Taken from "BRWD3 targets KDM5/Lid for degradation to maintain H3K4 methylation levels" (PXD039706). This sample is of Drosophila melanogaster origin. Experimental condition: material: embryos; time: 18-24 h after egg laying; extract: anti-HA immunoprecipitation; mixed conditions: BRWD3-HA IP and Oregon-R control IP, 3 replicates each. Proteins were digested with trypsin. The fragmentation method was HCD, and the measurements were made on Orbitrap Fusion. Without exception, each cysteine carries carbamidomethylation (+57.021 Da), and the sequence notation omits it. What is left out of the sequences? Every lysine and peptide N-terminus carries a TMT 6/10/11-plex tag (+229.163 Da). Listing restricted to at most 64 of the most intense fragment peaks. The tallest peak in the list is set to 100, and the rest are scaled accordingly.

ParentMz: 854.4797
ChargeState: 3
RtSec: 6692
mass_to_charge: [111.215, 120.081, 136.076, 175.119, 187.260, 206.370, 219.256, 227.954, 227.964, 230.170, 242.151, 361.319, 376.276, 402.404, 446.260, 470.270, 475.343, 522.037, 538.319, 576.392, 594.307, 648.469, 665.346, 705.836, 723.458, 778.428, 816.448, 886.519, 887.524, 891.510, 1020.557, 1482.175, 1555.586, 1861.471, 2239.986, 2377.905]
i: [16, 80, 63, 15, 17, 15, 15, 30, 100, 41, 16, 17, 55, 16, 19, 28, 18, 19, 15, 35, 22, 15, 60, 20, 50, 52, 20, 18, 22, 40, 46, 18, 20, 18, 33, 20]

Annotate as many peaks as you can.
376.276: y1 +K, 475.343: y2 +V, 576.392: y3 +T, 723.458: y4 +F, 886.519: y5 +Y, 594.307: b3 +NSY, 665.346: b4 +A, 778.428: b5 +I, 891.510: b6 +L, 1020.557: b7 +E, 120.081: Imm-F, 136.076: Imm-Y, 230.170: tag ion

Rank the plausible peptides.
{"NSYAILELVDNTLYFTVK": "99%"}

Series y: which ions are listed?
y1, y2, y3, y4 and y5.